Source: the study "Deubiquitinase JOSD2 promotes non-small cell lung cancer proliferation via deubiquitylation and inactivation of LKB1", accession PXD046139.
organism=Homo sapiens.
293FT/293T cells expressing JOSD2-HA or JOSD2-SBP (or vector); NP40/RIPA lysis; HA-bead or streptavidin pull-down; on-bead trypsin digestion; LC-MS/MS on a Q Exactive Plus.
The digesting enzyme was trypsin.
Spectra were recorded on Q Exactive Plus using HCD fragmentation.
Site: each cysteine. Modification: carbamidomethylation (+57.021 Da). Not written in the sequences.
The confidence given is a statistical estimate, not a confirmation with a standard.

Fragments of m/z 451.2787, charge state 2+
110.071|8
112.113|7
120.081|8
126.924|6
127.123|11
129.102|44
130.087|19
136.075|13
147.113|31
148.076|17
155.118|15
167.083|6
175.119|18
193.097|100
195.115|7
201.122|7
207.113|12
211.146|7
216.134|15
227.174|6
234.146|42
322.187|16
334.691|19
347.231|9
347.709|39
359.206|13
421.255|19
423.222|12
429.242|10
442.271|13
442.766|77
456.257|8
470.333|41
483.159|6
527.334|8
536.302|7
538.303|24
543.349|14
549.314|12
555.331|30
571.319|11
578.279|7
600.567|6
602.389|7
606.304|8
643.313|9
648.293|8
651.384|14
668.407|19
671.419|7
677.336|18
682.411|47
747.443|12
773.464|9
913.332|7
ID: [Delta:H(2)C(2)]-KGFPVLSK
Probability correct: 90%
Competing matches: nothing close
Calculated monoisotopic mass: 900.5433 Da
Bonds covered: 6 of 7
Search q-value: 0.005
Assigned peaks: 120.081 (imm(F)), 127.123 (a1), 129.102 (y1-H2O), 130.087 (y1-NH3), 147.113 (y1), 155.118 (b1), 195.115 (b2-NH3), 216.134 (y2-H2O), 234.146 (y2), 347.231 (y3), 359.206 (b3), 442.271 (p-H2O^2+), 442.766 (p-NH3^2+), 456.257 (b4), 527.334 (a5), 538.303 (b5-NH3), 543.349 (y5), 555.331 (b5), 651.384 (b6-NH3), 668.407 (b6), 747.443 (y7)